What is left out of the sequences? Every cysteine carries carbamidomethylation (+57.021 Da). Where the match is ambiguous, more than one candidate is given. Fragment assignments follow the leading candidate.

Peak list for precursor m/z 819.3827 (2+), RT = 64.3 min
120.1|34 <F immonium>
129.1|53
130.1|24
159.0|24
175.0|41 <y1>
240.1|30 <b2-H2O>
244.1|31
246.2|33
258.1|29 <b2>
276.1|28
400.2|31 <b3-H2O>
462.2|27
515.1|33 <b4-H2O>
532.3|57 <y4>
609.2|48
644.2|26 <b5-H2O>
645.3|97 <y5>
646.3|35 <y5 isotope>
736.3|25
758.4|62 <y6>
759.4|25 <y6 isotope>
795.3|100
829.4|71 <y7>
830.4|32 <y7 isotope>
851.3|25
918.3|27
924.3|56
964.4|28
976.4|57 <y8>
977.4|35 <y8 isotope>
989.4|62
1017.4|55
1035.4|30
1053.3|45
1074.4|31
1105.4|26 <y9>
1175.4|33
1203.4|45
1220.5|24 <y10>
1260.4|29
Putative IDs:
- EQCDEFAILTQQR (0.99)
PTMs: only the fixed ones | Chemical formula: C68H108N20O25S | Monoisotopic mass: 1636.7515 Da | Precursor mass error: -0.4 ppm | Share of listed intensity explained: 46% | Bonds covered: 9 of 12 | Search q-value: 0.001 | Measured neutral mass: 1636.751 Da | Stretches of unproven order: E1-Q2, T10-Q12

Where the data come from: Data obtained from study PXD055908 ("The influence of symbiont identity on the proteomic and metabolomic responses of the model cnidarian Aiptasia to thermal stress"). The sample derives from Exaiptasia diaphana. Conditions of this sample: material: host tissue fraction (symbionts removed). Protein cleavage by trypsin. Fragmentation by HCD; spectra measured on Orbitrap Fusion Lumos. Fragment tolerance: 0.5 m/z.